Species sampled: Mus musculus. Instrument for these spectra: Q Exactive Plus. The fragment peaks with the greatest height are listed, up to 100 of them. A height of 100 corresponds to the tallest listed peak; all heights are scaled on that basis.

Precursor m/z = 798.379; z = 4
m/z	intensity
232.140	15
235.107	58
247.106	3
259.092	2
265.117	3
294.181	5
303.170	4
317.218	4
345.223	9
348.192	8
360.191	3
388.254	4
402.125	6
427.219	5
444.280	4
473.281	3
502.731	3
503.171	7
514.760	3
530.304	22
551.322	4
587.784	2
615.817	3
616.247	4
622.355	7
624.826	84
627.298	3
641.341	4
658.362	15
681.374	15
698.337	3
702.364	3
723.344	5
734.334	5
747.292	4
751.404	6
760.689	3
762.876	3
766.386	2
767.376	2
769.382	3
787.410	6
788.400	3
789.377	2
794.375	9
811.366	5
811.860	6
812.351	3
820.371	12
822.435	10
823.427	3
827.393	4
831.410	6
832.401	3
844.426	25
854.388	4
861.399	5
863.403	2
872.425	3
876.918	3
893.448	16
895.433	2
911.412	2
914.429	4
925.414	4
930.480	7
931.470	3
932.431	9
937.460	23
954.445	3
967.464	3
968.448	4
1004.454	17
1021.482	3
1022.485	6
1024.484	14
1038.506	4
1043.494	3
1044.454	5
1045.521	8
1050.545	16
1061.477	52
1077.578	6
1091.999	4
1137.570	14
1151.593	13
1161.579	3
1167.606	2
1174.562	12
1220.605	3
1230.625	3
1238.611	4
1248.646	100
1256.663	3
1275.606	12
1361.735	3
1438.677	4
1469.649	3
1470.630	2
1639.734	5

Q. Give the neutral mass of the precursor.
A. 3189.487 Da, where the mass equals 4 times (m/z − 1.00728).

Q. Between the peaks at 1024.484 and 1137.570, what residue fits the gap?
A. The two peaks differ by 113.086; this matches leucine or isoleucine (L/I), residue mass 113.084.

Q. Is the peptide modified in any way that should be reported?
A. Yes, report carbamidomethylation on C22.

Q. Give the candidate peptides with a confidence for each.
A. VASGNDHLVMLTNDGDLYTLGC[Carbamidomethyl]GEQGQLGR (99%)

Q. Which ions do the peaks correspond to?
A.
y2 232.140
y3 345.223
int. NDGD 402.125
y4 473.281
y9 2+ 502.731
y5 530.304
y11 2+ 587.784
y6-NH3 641.341
y6 658.362
a8 766.386
y14-H2O 2+ 767.376
y7 787.410
y7 isotope 788.400
b8 794.375
b16-H2O 2+ 811.366
b16-NH3 2+ 811.860
b16-NH3 2+ isotope 812.351
b16 2+ 820.371
y8-NH3 827.393
y8 844.426
b17 2+ 876.918
b9 893.448
y17-NH3 2+ 911.412
y9 1004.454
b10 1024.484
y10-NH3 1044.454
y10 1061.477
b11 1137.570
y11 1174.562
b12-H2O 1220.605
b12 1238.611
y12 1275.606
y13 1438.677
b16 1639.734